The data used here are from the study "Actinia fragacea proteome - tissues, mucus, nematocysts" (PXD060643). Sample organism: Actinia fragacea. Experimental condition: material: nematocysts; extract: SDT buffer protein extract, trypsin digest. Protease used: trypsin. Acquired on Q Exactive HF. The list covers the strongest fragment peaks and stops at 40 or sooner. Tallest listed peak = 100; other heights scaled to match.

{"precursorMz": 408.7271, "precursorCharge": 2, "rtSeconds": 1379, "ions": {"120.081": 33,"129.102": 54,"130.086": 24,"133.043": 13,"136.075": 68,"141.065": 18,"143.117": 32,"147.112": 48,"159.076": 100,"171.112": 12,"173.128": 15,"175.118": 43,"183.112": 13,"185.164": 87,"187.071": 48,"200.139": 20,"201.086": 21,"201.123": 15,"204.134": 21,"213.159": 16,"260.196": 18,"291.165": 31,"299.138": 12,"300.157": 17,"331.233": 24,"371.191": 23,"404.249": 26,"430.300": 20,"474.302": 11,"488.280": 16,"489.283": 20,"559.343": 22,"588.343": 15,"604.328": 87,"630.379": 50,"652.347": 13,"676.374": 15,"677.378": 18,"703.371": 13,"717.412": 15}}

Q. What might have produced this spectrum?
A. DAAEVALK
Confidence in the match: 99%
Not ruled out: none close

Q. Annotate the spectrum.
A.
* 159.076 = a2
* 129.102 = y1-H2O
* 630.379 = y6
* 187.071 = b2
* 147.112 = y1
* 130.086 = y1-NH3
* 331.233 = y3
* 371.191 = int. AAEV
* 559.343 = y5
* 430.300 = y4
* 260.196 = y2
* 300.157 = int. AEV
Looks chimeric with: VIAELSGK (2+, m/z 408.75): y2 204.134, b2 213.159, y3 291.165, y4 404.249, y6 604.328, y7 717.412